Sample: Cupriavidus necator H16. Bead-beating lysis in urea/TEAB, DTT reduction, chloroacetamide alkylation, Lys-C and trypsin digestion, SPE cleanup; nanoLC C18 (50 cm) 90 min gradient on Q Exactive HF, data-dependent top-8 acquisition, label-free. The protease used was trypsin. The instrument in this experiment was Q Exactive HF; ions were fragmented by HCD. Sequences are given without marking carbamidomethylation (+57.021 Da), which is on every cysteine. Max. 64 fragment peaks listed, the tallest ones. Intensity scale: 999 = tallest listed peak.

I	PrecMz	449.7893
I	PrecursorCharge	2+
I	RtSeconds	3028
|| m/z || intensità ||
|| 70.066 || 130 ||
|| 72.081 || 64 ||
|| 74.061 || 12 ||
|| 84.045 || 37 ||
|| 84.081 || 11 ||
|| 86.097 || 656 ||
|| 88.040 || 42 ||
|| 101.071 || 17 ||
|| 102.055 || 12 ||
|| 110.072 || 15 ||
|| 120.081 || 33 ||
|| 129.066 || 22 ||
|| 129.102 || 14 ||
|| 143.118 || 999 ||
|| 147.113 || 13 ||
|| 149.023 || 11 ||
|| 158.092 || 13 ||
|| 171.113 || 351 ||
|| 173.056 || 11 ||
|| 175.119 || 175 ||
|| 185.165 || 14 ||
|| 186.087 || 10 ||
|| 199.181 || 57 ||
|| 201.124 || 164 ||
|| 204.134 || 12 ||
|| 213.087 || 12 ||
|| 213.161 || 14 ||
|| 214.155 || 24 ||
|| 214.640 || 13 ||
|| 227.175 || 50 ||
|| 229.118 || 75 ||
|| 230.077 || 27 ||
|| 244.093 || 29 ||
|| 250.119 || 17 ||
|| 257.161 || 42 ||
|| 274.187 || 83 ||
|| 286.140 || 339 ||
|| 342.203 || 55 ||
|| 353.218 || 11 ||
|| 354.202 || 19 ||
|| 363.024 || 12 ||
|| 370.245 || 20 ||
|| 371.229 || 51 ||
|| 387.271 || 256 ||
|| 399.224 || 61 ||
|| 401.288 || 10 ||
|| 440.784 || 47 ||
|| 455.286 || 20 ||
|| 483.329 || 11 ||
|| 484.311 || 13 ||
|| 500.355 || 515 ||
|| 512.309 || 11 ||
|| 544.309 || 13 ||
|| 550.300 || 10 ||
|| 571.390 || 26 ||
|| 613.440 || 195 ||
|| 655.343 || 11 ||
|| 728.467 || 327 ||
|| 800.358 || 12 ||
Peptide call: GLLDVLIR (very weak); alternatively GLDLVLIR (very weak)
These differ by one swap of neighbours.
Neutral mass: 897.564 Da
Fragment matches (first sequence):
immonium V 72.081
immonium L/I 86.097
immonium D 88.040
a2 143.118
y1-NH3 158.092
b2 171.113
y1 175.119
internal VL-CO 185.165
internal LL-CO 199.181
internal LD-CO 201.124
internal VL 213.161
internal LL 227.175
internal LD 229.118
internal LLD 342.203
a4 371.229
b4 399.224
y3 401.288
precursor-H2O²⁺ 440.784
y4-NH3 483.329
y4 500.355
y6 728.467